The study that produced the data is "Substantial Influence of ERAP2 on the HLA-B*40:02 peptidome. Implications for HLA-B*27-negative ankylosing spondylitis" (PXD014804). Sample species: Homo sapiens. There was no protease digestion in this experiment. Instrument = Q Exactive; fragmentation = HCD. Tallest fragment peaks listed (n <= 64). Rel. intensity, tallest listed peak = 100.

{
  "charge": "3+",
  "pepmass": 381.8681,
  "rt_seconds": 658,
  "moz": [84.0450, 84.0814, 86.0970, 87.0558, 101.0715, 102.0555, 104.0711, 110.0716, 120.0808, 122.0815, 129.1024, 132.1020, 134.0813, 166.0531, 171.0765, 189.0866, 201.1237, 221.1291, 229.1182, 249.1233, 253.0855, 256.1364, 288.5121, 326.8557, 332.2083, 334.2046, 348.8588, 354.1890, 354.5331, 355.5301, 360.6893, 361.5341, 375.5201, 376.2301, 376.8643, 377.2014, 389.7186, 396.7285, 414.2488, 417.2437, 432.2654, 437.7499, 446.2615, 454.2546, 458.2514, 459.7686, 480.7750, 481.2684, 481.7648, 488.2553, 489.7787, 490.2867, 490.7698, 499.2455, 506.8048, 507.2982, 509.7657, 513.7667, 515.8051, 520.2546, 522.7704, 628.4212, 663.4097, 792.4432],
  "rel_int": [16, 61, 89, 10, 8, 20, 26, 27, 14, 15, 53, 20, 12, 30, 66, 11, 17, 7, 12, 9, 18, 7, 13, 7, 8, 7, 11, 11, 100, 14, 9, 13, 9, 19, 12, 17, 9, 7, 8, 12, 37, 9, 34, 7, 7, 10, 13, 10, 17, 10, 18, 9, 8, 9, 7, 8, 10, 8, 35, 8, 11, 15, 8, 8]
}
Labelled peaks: y1 at 166.0531; y2 at 253.0855; y8++ at 522.7704; b2 at 229.1182; b6++ at 389.7186; b7++ at 446.2615; b8++ at 489.7787; y2-CH4SO at 189.0866; y8-CH4SO++ at 490.7698; y8-H2O++ at 513.7667; b7-NH3++ at 437.7499; b8-H2O++ at 480.7750; b8-NH3++ at 481.2684; a2 at 201.1237; int(EKR) at 414.2488; immonium E-H2O at 84.0450; immonium K-NH3 at 84.0814; immonium L/I at 86.0970; immonium Q at 101.0715; immonium E at 102.0555; immonium H at 110.0716
Best match: VEKRHQISM(+15.99)
Match probability: 0.95
Could also be: none found
Formula: C47H82N16O15S
Error: -3.6 ppm
Intensity explained: 38%
Organism: Homo sapiens
Observed mass: 1142.582 Da
Stretches of unproven order: K3-Q6